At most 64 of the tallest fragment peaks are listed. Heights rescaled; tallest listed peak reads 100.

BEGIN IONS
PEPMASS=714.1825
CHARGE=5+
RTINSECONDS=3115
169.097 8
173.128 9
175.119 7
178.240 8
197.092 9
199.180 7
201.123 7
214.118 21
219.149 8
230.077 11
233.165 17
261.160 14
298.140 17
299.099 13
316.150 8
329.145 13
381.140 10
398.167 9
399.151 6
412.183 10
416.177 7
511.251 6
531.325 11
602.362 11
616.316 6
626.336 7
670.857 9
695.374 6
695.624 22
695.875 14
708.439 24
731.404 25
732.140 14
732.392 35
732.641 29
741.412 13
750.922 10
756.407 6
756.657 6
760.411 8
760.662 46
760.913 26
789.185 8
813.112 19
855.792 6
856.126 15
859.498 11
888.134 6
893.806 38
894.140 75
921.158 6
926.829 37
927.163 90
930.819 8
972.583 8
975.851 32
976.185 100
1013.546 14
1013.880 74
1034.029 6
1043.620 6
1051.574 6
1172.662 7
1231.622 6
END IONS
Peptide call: VNDSILFVNEVDVREVTHSAAVEALKEAGSIVR (prob. 0.99)
Modifications: none
Mass error: +0.6 ppm
Backbone bonds with an ion: 18 of 32
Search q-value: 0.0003
Protein: Disks large homolog 4 (DLG4, P78352)
Organism: Homo sapiens
Order not shown by the fragments: V1-N2, E10-D12, V13-H18, S19-V22, G29-V32
Ion assignments: {"976.185": "y27+++ M+1", "927.163": "y26+++ M+1", "894.140": "y25+++ M+1", "893.806": "y25+++", "926.829": "y26+++", "975.851": "y27+++", "731.404": "y7+", "214.118": "b2+", "298.140": "internal DSI-H2O", "856.126": "y24+++ M+1", "1013.546": "y28+++", "329.145": "b3+", "741.412": "y21+++", "602.362": "y6+", "859.498": "y8+", "531.325": "y5+", "750.922": "y15++", "398.167": "b4-H2O+", "197.092": "b2-NH3+", "972.583": "y9+", "316.150": "internal DSI", "175.119": "y1+", "416.177": "b4+", "1172.662": "y11+", "399.151": "b4-NH3+", "1043.620": "y10+", "855.792": "y24+++", "1034.029": "b18++", "511.251": "b5-H2O+"}

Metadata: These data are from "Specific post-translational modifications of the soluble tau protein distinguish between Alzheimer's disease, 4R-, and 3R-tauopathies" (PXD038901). The specimen is from Homo sapiens. The sample: material: post mortem brain cortex. Protease for the digest: trypsin. Recorded with HCD fragmentation (instrument: Orbitrap Fusion Lumos).